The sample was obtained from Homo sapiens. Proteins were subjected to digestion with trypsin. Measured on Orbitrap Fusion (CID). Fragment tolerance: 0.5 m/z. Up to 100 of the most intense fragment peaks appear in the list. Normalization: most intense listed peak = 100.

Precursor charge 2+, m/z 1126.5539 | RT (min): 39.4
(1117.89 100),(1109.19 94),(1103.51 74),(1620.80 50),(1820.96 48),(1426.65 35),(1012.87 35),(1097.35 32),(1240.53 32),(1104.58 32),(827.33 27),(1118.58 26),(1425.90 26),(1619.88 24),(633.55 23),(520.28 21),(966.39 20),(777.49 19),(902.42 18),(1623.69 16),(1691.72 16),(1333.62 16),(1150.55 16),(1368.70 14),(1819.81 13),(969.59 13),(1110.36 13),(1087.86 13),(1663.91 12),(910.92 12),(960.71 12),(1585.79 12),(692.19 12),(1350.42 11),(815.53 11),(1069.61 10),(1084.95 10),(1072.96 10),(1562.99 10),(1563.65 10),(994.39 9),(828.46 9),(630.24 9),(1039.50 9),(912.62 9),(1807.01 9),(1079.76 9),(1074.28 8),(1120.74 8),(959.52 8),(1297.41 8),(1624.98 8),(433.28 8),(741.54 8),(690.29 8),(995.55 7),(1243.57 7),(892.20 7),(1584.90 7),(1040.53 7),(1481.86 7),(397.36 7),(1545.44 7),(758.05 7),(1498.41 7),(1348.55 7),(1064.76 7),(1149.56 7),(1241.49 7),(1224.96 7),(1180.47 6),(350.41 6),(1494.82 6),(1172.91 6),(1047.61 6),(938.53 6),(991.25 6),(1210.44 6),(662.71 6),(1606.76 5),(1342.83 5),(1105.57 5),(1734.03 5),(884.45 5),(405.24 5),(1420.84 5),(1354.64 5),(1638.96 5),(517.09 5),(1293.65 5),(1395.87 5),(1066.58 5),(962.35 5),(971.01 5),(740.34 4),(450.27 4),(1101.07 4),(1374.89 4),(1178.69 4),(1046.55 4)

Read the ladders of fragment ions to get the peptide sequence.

Charge 2+ and m/z 1126.5539 put the neutral mass of the precursor at 2251.093 Da.

Reading the y ions from the C-terminus, with water plus a proton (19.018) as the start:
y ion 630.24: +611.22 = a gap, not read here
y ion 815.53: +185.29 = a gap (could be A + N, or G + Q, in either order)
y ion 902.42: +86.89 = S
y ion 959.52: +57.10 = G
y ion 1046.55: +87.03 = S
y ion 1103.51: +56.96 = G
y ion 1240.53: +137.02 = H
y ion 1368.70: +128.17 = Q
y ion 1425.90: +57.20 = G
y ion 1619.88: +193.98 = a gap (could be G + H, or P + P, in either order)
y ion 1819.81: +199.93 = a gap (could be A + E, or L/I + S, or T + V, in either order)
Whole peptide (MH+) minus the last y ion: 432.29 = Q with the terminal +304.21

b fragments, read from the N-terminus, starting with one proton (1.007):
b1 433.28: +432.27 = Q with the terminal +304.21
b2 520.28: +87.00 = S
b3 633.55: +113.27 = L/I
b4 690.29: +56.74 = G
b5 827.33: +137.04 = H
b7 1012.87: +185.54 = a gap (could be A + N, or G + Q, in either order)
b8 1149.56: +136.69 = H
b10 1293.65: +144.09 = a gap (could be G + S, in either order)
b ion 1494.82: +201.17 = a gap (could be N + S, in either order)
b ion 1807.01: +312.19 = possibly R + R
The last b ion falls 427.08 short of MH+ minus water, which corresponds to a gap, not read here

From b 1494.82, y 815.53 and the neutral mass: 57.24 = G
From b 1494.82, y 630.24 and the neutral mass: 128.05 = Q
From b 1807.01, y 630.24 and the neutral mass: 184.14 = a gap (could be A + L/I, or P + S, in either order)

The steps fix (tmtpro)-QSLGHGQHGSGSGQ[184.14 Da][427.08 Da], where a mass stands for residues that they leave open. I and L are not distinguished.

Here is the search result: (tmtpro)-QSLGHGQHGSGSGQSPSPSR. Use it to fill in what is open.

SP weighs 184.085, for the gap of 184.14.
SPSR weighs 427.218, for the gap of 427.08.
The peptide's calculated mass is 2251.101 Da.

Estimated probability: 99%
Explained peaks: precursor-H2O++ 1117.89 | y12 1103.51 | b7 1012.87 | y13 1240.53 | y12 13C 1104.58 | b5 827.33 | y15 1425.90 | y17 1619.88 | b3 633.55 | b2 520.28 | y9 902.42 | b15-H2O 1691.72 | b11-NH3 1333.62 | y14 1368.70 | y19 1819.81 | y19++ 910.92 | y8 815.53 | b7-H2O 994.39 | b5 13C 828.46 | y6 630.24 | b19++ 1039.50 | b16 1807.01 | y10 959.52 | b1 433.28 | b4 690.29 | b8 1149.56 | y13 13C 1241.49 | b13 1494.82 | a1 405.24 | b10 1293.65 | y7-H2O 740.34 | a9 1178.69 | y11 1046.55